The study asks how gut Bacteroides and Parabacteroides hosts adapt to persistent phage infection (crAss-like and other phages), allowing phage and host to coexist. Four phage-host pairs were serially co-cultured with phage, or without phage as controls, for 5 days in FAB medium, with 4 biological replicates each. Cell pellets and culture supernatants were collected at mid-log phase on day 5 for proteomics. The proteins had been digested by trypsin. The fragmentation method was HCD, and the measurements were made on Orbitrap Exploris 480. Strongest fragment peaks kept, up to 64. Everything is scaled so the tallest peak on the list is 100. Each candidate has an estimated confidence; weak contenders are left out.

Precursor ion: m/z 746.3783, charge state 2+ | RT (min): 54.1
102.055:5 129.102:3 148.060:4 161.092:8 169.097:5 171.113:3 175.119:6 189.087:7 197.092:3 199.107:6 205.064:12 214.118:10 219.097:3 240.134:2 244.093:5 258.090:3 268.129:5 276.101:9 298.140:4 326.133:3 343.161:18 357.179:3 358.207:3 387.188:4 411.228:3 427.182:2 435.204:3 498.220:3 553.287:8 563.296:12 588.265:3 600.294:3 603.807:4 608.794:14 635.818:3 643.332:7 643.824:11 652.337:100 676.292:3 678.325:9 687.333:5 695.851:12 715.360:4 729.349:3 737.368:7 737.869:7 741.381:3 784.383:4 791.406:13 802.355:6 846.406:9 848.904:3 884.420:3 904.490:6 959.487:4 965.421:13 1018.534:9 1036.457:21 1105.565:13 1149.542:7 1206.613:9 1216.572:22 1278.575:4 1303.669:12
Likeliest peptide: TSPTSNLLDKMER (secure, 99%)
Formula: C61H106N18O23S; Intensity explained: 56%; Bonds covered: 11 of 12; Neutral mass: 1490.742 Da
Identified fragments: 175.119 y1; 435.204 y3; 563.296 y4; 678.325 y5; 791.406 y6; 904.490 y7; 1018.534 y8; 1105.565 y9; 553.287 y9^2; 1206.613 y10; 603.807 y10^2; 1303.669 y11; 652.337 y11^2; 695.851 y12^2; 189.087 b2; 387.188 b4; 588.265 b6; 643.332 y11-18^2; 643.824 y11-17^2; 687.333 y12-17^2; 268.129 b3-18; 161.092 a2; 737.368 precursor-18^2; 737.869 precursor-17^2; 171.113 internal PT-28; 199.107 internal PT; 102.055 imm(E)
Likely also present: VNEIAYDVDDNPK (2+, m/z 746.35): 214.118 b2; 343.161 b3; 358.207 y3; 802.355 y7; 965.421 y8; 1036.457 y9; 1149.542 y10; 1278.575 y11